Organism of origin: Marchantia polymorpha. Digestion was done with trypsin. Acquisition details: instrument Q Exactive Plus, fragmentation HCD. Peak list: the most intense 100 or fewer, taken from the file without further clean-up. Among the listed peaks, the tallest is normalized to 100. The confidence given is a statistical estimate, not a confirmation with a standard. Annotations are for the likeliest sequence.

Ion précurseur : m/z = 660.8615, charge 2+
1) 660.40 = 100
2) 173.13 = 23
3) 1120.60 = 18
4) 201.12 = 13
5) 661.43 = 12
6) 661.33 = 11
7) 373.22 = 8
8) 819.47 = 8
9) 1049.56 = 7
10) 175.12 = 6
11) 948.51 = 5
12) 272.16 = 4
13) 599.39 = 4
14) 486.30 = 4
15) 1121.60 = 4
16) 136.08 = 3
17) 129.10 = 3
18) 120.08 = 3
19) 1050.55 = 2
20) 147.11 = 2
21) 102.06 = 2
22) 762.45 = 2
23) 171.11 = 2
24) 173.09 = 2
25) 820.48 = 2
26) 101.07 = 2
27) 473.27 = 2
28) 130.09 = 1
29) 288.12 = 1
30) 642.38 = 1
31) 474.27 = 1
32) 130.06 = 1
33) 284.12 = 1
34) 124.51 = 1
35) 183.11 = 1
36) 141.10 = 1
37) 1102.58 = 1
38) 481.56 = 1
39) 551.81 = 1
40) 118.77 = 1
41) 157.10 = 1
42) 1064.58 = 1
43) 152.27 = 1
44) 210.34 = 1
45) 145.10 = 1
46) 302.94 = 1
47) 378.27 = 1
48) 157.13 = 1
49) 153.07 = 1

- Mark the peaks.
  {"175.12": "y1 +R", "373.22": "y3 +PT", "486.30": "y4 +L", "599.39": "y5 +L", "762.45": "y6 +Y", "819.47": "y7 +G", "1049.56": "y9 +TE", "1120.60": "y10 +A", "201.12": "b2 +TV", "272.16": "b3 +A", "948.51": "b9", "1102.58": "y10-18", "551.81": "y10-18^2", "183.11": "b2-18", "173.13": "a2", "145.10": "internal AT-28", "171.11": "internal VA", "173.09": "internal AT", "288.12": "internal TEG", "102.06": "imm E", "136.08": "imm Y", "1121.60": "y10 isotope"}

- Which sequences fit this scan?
  TVATEGYLLPTR
How sure: firm, 99%
Could also be: none

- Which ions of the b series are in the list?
  b2, b3 and b9.

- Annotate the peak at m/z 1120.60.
  m/z 1120.60 = y10; the last 10 residues (ATEGYLLPTR), charge 1+.

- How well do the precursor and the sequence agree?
  Using the theoretical m/z of 660.8615, one obtains an error of -0.1 ppm.